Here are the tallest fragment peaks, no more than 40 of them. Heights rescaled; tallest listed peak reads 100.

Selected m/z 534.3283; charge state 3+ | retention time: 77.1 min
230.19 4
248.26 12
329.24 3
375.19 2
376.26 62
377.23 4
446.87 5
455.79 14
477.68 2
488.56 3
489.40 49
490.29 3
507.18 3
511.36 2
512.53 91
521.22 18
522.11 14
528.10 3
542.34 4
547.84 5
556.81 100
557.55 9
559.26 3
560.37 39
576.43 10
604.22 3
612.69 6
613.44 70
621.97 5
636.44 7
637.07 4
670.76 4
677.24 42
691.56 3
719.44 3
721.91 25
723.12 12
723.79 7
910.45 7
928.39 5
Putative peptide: (+229.16)-LFSYTSIALK(+229.16) (high)
Modifications: a TMT 6/10/11-plex tag on the N-terminus and a TMT 6/10/11-plex tag on K10 | Molecular formula: C71[13C]8H127N13[15N]2O19 | Precursor mass error: -0.7 ppm | Share of listed intensity explained: 70% | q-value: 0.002 | Order not fixed by the main ion series: L1-S6
Peak identities:
b8(2+) or y8(2+): 556.81
b7-18(2+) or y7(2+): 512.53
b9(2+): 613.44
y1: 376.26
y2: 489.40
y3: 560.37
b7(2+): 521.22
b6-18(2+): 455.79
b6-18: 910.45
b6: 928.39
y1 isotope: 377.23
y3-18: 542.34
b3-18: 559.26

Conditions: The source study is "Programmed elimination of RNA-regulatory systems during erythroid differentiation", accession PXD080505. The study covers Homo sapiens and Mus musculus. Sample conditions: material: sorted blood reticulocytes; method: TMT multiplexed, SPS-MS3 with FAIMS; fraction: BPRP fraction 02. Proteolysis was carried out with trypsin. Ions fragmented via CID. Low-resolution MS/MS; allow 0.5 m/z on fragment masses.